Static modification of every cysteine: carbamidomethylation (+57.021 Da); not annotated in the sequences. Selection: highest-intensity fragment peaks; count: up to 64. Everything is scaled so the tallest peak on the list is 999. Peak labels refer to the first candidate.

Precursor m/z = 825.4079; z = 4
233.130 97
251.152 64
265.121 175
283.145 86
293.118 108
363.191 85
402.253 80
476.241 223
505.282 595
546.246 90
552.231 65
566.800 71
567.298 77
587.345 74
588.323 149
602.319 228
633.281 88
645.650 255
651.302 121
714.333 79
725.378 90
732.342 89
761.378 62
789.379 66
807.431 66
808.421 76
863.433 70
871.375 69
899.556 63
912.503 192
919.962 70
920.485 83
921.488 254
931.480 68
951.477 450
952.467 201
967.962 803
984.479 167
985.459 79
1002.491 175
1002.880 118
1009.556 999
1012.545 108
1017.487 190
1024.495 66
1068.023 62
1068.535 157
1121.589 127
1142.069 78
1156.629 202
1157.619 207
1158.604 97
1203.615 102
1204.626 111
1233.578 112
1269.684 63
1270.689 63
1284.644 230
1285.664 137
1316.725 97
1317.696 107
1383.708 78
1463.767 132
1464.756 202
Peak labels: 402.253 (y3 +NLR), 588.323 (y5 +AD), 725.378 (y6 +H), 363.191 (y6^2), 951.477 (y8 +PE), 476.241 (y8^2), 1121.589 (y10 +GI), 1284.644 (y11 +Y), 1383.708 (y12 +V), 967.962 (y17^2), 645.650 (y17^3), 1024.495 (y18^2 +L), 1068.023 (y19^2 +S), 761.378 (y20^3 +F), 546.246 (b5), 633.281 (b6 +S), 732.342 (b7 +V), 789.379 (b8 +G), 1017.487 (b10 +LD), 714.333 (b7-H2O), 1233.578 (b12-H2O), 233.130 (a2), 552.231 (int. PGMEH), 651.302 (int. PGMEHV)
Call: PYGPMSVGLDFSLPGMEHVYGIPEHADNLR, 0.90
Modifications: none; Molecular formula: C148H220N38O44S2; Calculated mass: 3297.5587 Da; Mass error: +13.3 ppm; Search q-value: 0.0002; Protein match: Neutral alpha-glucosidase AB (GANAB, Q14697); Precursor neutral mass: 3297.602 Da

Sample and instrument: The origin of the sample is Homo sapiens. Sample conditions: strain: HK-2; material: cells. Digestion: trypsin. Fragmentation was carried out by HCD, with Q Exactive as the instrument.